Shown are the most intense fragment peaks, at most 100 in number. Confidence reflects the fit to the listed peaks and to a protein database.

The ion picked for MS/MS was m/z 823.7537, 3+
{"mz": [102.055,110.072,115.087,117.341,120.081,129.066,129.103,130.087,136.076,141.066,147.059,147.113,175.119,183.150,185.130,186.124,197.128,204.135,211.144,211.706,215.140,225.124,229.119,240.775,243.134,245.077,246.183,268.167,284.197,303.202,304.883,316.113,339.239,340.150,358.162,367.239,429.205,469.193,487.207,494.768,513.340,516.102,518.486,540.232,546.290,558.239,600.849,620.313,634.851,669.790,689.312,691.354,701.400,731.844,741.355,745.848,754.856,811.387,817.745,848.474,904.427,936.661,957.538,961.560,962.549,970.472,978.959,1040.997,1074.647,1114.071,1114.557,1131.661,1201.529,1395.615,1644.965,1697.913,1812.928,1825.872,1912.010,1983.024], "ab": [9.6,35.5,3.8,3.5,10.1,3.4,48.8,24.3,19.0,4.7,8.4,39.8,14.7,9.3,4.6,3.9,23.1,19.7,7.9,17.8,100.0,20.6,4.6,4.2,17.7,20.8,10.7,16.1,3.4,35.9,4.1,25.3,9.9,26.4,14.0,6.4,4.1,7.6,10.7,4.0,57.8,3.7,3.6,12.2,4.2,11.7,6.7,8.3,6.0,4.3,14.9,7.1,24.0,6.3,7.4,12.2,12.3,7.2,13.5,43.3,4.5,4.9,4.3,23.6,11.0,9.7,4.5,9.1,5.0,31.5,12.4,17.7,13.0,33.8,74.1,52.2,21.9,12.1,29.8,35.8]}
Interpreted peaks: [(147.113, "y1 +K"), (246.183, "y2 +V"), (303.202, "y3 +G"), (513.340, "y5 +PI"), (701.400, "y7 +GM"), (848.474, "y8 +F"), (961.560, "y9 +L"), (1074.647, "y10 +L"), (1131.661, "y11 +G"), (634.851, "y12^2 +H"), (1697.913, "y16"), (1812.928, "y17 +D"), (1912.010, "y18 +V"), (1983.024, "y19 +A"), (1114.071, "y21^2 +DE"), (243.134, "b2 +EL"), (358.162, "b3 +D"), (487.207, "b4 +E"), (558.239, "b5 +A"), (1201.529, "b11"), (669.790, "b12^2 +H"), (1395.615, "b13 +G"), (754.856, "b14^2 +L"), (811.387, "b15^2 +L"), (1825.872, "b17 +FG"), (978.959, "b18^2 +M"), (129.103, "y1-H2O"), (130.087, "y1-NH3"), (225.124, "b2-H2O"), (340.150, "b3-H2O"), (469.193, "b4-H2O"), (540.232, "b5-H2O"), (689.312, "b13-H2O^2"), (745.848, "b14-H2O^2"), (904.427, "b17-H2O^2"), (102.055, "a1"), (215.140, "a2"), (817.745, "parent-H2O^3"), (183.150, "internal PI-CO"), (211.144, "internal PI"), (229.119, "internal LD"), (245.077, "internal DE"), (268.167, "internal PIG"), (284.197, "internal GLL"), (316.113, "internal DEA"), (110.072, "immonium H"), (120.081, "immonium F")]
Assignment: ELDEAVDGRSEHGLLFGMPIGVK
Estimated confidence: very strong
Other candidates: none close
Molecular formula: C108H173N29O35S
Error: +0.9 ppm
Matched intensity: 75%
Bonds covered: 17 of 22
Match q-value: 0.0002
Precursor neutral mass: 2468.239 Da
Order not shown by the fragments: E1-L2, G8-E11, P19-I20

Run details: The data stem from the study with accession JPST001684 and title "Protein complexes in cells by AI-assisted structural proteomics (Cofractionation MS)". This one is from Bacillus subtilis subsp. subtilis str. 168. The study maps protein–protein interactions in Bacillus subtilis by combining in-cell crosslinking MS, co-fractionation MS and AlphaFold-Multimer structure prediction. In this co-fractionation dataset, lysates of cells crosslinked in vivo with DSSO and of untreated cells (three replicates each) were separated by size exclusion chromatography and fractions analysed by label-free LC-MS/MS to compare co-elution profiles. Experimental condition: strain: 168. Proteins were cut into peptides with trypsin. Acquisition was done on Q Exactive.